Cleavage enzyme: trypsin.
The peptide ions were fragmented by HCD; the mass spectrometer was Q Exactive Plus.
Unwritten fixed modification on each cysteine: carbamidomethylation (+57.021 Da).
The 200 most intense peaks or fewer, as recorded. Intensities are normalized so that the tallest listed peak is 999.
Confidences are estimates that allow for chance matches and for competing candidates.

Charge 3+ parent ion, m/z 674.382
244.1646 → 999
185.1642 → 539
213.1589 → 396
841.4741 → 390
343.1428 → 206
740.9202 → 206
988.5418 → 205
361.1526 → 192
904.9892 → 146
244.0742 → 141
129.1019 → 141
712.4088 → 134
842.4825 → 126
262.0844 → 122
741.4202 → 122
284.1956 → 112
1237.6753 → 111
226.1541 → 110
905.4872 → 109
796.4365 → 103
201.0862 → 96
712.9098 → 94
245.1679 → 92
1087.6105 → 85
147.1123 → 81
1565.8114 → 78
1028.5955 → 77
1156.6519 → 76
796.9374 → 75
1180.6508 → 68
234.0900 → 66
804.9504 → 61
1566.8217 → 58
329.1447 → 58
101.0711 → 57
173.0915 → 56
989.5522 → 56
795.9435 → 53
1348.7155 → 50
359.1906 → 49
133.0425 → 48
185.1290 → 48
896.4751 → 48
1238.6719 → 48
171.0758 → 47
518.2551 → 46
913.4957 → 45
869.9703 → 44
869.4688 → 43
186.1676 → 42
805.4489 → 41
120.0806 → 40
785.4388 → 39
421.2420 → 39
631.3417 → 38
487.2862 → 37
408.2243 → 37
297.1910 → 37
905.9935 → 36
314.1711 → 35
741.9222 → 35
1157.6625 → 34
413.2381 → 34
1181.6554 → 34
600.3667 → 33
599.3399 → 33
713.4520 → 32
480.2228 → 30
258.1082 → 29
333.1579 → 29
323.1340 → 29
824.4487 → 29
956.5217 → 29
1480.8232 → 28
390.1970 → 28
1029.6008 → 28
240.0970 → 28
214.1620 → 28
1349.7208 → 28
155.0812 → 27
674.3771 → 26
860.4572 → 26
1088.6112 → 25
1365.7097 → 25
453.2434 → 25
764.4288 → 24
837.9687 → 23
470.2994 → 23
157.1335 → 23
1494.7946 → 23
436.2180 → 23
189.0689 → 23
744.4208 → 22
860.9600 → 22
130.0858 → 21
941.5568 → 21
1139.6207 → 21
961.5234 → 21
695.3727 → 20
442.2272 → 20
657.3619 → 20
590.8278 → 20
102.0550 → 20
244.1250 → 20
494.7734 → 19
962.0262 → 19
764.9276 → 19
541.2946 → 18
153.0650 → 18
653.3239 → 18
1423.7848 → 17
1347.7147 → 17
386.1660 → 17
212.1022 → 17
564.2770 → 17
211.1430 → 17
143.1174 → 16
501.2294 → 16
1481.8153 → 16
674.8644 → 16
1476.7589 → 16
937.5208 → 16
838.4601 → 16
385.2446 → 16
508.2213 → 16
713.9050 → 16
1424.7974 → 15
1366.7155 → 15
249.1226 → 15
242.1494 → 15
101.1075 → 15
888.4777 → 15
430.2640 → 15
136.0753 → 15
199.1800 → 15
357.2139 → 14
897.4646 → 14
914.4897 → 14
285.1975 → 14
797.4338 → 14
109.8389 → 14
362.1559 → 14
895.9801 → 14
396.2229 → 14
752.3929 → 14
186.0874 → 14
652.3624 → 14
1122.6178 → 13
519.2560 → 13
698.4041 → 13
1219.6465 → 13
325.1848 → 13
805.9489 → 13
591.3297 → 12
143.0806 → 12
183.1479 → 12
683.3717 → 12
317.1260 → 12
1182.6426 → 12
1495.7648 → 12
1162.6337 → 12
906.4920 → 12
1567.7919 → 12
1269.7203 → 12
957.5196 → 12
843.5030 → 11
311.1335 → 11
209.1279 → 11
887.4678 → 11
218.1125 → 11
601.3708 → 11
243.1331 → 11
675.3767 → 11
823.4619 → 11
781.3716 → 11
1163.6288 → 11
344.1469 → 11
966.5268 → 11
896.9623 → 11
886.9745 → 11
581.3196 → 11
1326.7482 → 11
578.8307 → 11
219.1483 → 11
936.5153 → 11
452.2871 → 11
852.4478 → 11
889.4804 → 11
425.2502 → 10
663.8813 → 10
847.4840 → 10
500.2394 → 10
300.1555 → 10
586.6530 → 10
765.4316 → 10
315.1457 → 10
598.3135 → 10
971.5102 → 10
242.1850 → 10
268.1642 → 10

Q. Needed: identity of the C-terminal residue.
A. K (lysine).

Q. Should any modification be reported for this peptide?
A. None to report.

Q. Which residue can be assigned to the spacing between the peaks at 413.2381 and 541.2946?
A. A difference of 128.0565 is observed; it matches glutamine (Q), residue mass 128.0586.

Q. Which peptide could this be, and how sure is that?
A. VLAEQGPGIQSVELLKDPK [0.99]

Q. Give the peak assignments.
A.
101.07 Imm-Q
101.11 Imm-K
102.06 Imm-E
129.10 y1-H2O
130.09 y1-NH3
147.11 y1
155.08 int. GP
157.13 int. LA-CO
173.09 int. AE-CO
185.13 int. LA
185.16 a2
186.09 int. QG
186.17 a2 M+1
201.09 int. AE
212.10 int. GPG
213.16 b2
214.16 b2 M+1
226.15 y2-H2O
240.10 int. EQ-H2O
242.15 int. IQ
242.19 int. LK
243.13 int. EL
244.16 y2
245.17 y2 M+1
258.11 int. EQ
268.16 int. PGI
284.20 b3
285.20 b3 M+1
311.13 int. AEQ-H2O
314.17 int. LAE
325.18 int. GPGI
329.14 int. AEQ
357.21 int. LKD
359.19 y3
385.24 a4
386.17 int. AEQG
396.22 int. PGIQ
413.24 b4
442.23 int. LAEQ
487.29 y4
541.29 b5
578.83 y10++
598.31 b6
600.37 y5
601.37 y5 M+1
663.88 y12++
674.38 parent+++
695.37 b7
712.41 y13++
712.91 y13++ M+1
713.45 y6
740.92 y14++
741.42 y14++ M+1
741.92 y14++ M+2
752.39 b8
795.94 y15-H2O++
796.44 y15-NH3++
796.94 y15-NH3++ M+1
797.43 y15-NH3++ M+2
804.95 y15++
805.45 y15++ M+1
805.95 y15++ M+2
823.46 b16-NH3++
860.46 y16-H2O++
860.96 y16-H2O++ M+1
869.47 y16++
869.97 y16++ M+1
895.98 y17-H2O++
896.48 y17-NH3++
904.99 y17++
905.49 y17++ M+1
905.99 y17++ M+2
906.49 y17++ M+3
941.56 y8
961.52 y18++
962.03 y18++ M+1
1028.60 y9
1029.60 y9 M+1
1139.62 y10-NH3
1156.65 y10
1157.66 y10 M+1
1326.75 y12
1480.82 y14
1481.82 y14 M+1

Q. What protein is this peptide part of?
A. RRM domain-containing protein (AXG93_154s1260, A0A176VJX5), residues 316 to 334 (shared; other genes: 1).

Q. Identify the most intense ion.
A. The annotation at m/z 244.1646 is y2, which stands for the last 2 residues (PK), charge 1+.

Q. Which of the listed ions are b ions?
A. b2, b3, b4, b5, b6, b7 and b8.

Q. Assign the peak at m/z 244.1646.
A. m/z 244.1646 is labelled y2, which refers to the last 2 residues (PK), charge 1+.